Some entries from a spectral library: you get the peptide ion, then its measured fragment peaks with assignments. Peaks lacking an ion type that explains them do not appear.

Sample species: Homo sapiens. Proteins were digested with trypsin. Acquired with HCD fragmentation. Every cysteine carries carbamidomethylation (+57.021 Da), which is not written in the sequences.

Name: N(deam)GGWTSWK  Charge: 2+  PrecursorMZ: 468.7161
159.092|1000 = imm(W)
521.272|755 = y4
173.056|448 = b2
147.113|403 = y1
420.224|366 = y3
333.193|318 = y2
707.351|276 = y5
764.370|257 = y6
145.061|252 = a2
821.390|192 = y7
130.086|145 = y1-NH3
129.102|141 = y1-H2O
216.115|82 = int. GW-CO
244.110|72 = int. GW
345.665|66 = y5-NH3++
301.132|59 = int. GGW
230.079|58 = b3
Confidence in the match: secure, 99%

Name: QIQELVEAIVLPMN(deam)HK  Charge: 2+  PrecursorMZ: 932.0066
627.292|1000 = y5
284.172|874 = y2
129.103|697 = y1-H2O
482.226|556 = b4-NH3
101.072|466 = a1
1152.607|429 = y10
214.155|419 = a2
258.109|408 = int. QE
1251.678|350 = y11
110.072|344 = imm(H)
353.182|344 = b3-NH3
147.113|342 = y1
499.251|316 = b4
201.124|306 = int. VE-CO
595.310|281 = b5-NH3
740.378|269 = y6
229.119|268 = int. VE
1023.566|257 = y9
242.151|245 = b2
413.241|243 = int. LVEA
371.194|218 = int. IQE
102.056|217 = imm(E)
300.156|137 = int. VEA
911.485|125 = b8
839.444|123 = y7
130.087|121 = y1-NH3
694.378|112 = b6-NH3
399.198|108 = y3
185.129|107 = int. AI
481.244|106 = b4-H2O
352.199|100 = b3-H2O
612.335|96 = b5
243.134|90 = int. EL
225.123|88 = b2-NH3
Confidence in the match: secure, 99%

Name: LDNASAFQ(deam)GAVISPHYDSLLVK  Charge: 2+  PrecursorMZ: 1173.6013
1071.584|1000 = y9
1158.614|967 = y10
1498.832|963 = y14
1271.701|908 = y11
120.081|675 = imm(F)
1370.764|490 = y12
136.076|469 = imm(Y)
559.385|280 = y5
1059.546|241 = y20++
110.072|234 = imm(H)
1610.852|217 = y15-NH3
147.113|212 = y1
1075.501|194 = b11
1188.588|188 = b12
985.973|186 = b19-NH3++
837.465|182 = y7
967.021|179 = y18++
359.267|177 = y3
1774.951|177 = y16
1609.853|171 = y15-H2O
1627.887|170 = y15
159.076|159 = int. AS
129.103|146 = y1-H2O
201.123|138 = a2
Confidence in the match: secure, 98%

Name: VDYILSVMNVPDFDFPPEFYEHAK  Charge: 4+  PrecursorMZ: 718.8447
1117.533|1000 = y9
475.183|589 = int. PDFD
136.076|452 = imm(Y)
559.271|421 = y9++
1020.479|384 = y8
622.252|377 = int. PDFDF
120.081|346 = imm(F)
213.087|325 = int. PD
378.166|254 = b3
104.053|193 = imm(M)
360.156|166 = b3-H2O
246.091|161 = int. MN
869.889|143 = y14++
187.108|130 = a2
491.250|127 = b4
794.386|126 = y6
1264.598|117 = y10
392.182|117 = int. DYI
772.423|117 = b7-H2O
215.103|110 = b2
263.103|107 = int. DF
647.313|102 = y5
355.210|101 = y3
505.267|99 = int. DYIL
277.156|94 = int. YI
510.745|93 = y8++
249.161|92 = int. YI-CO
673.349|89 = b6-H2O
463.254|89 = a4
604.333|88 = b5
484.252|85 = y4
923.431|82 = y7
345.159|81 = int. VMN
185.092|80 = int. PD-CO
147.113|76 = y1
129.103|75 = y1-H2O
378.130|68 = int. DFD
432.191|68 = int. SVMN
763.332|67 = int. PPEFYE
1379.626|63 = y11
279.098|59 = int. DY
201.123|59 = y2-NH3
691.368|57 = b6
235.108|56 = int. DF-CO
110.072|54 = imm(H)
251.103|52 = int. DY-CO
Confidence in the match: secure, 99%

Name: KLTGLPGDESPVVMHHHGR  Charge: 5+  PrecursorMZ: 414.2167
110.072|1000 = imm(H)
437.217|965 = y7++
506.259|943 = y4
513.340|694 = b5
400.256|689 = b4
643.316|624 = y5
387.682|580 = y6++
369.201|571 = y3
322.162|500 = y5++
175.119|488 = y1
486.184|457 = int. PGDES
535.278|422 = y9++
486.750|372 = y8++
774.356|347 = y6
357.186|345 = y9+++
270.108|339 = int. PGD
232.141|281 = y2
485.348|269 = a5
399.152|185 = int. PGDE
Confidence in the match: secure, 99%

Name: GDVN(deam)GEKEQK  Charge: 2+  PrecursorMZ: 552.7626
833.399|1000 = y7
129.102|663 = y1-H2O
417.203|387 = y7++
718.373|313 = y6
147.113|237 = y1
466.738|232 = y8++
173.056|180 = b2
187.108|179 = int. DV-CO
816.372|169 = y7-NH3
258.145|164 = y2-NH3
815.388|151 = y7-H2O
532.309|137 = y4
257.160|134 = y2-H2O
130.086|131 = y1-NH3
145.061|125 = a2
386.203|112 = y3-H2O
359.690|108 = y6++
404.214|105 = y3
275.171|102 = y2
302.099|96 = int. N(deam)GE
932.464|93 = y8
272.125|77 = b3
830.346|74 = b8
215.103|74 = int. DV
430.192|61 = int. N(deam)GEK
387.152|53 = b4
387.187|52 = y3-NH3
244.130|47 = a3
315.166|47 = int. GEK
Confidence in the match: secure, 99%